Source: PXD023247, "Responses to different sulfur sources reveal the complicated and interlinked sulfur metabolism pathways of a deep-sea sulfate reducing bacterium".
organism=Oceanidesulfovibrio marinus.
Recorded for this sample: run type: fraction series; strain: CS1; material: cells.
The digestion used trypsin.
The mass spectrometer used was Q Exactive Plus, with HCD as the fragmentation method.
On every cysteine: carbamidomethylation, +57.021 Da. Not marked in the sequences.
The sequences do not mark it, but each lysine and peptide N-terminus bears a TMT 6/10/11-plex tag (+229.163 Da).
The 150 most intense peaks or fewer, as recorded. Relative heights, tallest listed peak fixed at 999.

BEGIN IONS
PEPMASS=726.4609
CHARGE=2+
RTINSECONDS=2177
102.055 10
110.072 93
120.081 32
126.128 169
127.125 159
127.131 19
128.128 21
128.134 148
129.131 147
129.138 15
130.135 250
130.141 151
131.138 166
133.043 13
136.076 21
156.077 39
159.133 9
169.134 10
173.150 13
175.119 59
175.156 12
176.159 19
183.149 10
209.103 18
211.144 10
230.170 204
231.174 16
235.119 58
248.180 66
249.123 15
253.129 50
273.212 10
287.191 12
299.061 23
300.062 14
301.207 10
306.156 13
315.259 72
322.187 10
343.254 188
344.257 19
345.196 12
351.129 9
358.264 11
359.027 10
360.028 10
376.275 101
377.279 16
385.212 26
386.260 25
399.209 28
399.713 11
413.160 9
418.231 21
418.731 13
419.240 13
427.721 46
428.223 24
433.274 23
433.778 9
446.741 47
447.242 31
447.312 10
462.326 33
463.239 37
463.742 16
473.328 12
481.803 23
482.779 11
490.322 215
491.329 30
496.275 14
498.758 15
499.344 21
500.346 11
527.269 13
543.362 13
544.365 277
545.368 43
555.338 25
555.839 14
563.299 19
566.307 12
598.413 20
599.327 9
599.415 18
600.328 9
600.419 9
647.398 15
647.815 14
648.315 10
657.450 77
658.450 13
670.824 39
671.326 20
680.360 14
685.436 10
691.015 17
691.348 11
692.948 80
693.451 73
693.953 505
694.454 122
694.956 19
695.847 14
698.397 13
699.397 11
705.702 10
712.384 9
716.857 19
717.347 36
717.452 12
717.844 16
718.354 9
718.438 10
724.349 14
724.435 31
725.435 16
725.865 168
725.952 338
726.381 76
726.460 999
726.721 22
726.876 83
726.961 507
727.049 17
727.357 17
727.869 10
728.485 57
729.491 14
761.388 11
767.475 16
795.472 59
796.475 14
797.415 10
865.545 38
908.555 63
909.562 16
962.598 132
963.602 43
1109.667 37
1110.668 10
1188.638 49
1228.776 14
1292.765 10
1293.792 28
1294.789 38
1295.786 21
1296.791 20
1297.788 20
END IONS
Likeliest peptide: IFPHALPAK (99%)
Monoisotopic mass: 1450.9066 Da | Precursor error: +0.4 ppm | Explained intensity: 62% | Bonds covered: 8 of 8 | Residues whose order the peaks leave open: none
Assigned peaks: 376.275: y1, 447.312: y2, 544.365: y3, 657.450: y4, 728.485: y5, 865.545: y6, 433.274: y6^2, 962.598: y7, 481.803: y7^2, 1109.667: y8, 555.338: y8^2, 343.254: b1, 490.322: b2, 724.435: b4, 795.472: b5, 908.555: b6, 358.264: y1-H2O, 315.259: a1, 462.326: a2, 767.475: a5, 717.452: parent-H2O^2, 726.460: parent^2, 183.149: int(LP-CO), 209.103: int(HA), 211.144: int(LP), 235.119: int(PH), 306.156: int(PHA), 322.187: int(HAL), 419.240: int(PHAL), 110.072: immonium H, 120.081: immonium F, 230.170: tag ion, 126.128: reporter, 127.125: reporter, 127.131: reporter, 128.128: reporter, 128.134: reporter, 129.131: reporter, 129.138: reporter, 130.135: reporter, 130.141: reporter, 131.138: reporter, 231.174: tag ion isotope, 344.257: b1 isotope, 377.279: y1 isotope, 433.778: y6^2 isotope, 491.329: b2 isotope, 545.368: y3 isotope, 555.839: y8^2 isotope, 658.450: y4 isotope, 725.435: b4 isotope, 726.961: parent^2 isotope, 729.491: y5 isotope, 796.475: b5 isotope, 909.562: b6 isotope, 963.602: y7 isotope, 1110.668: y8 isotope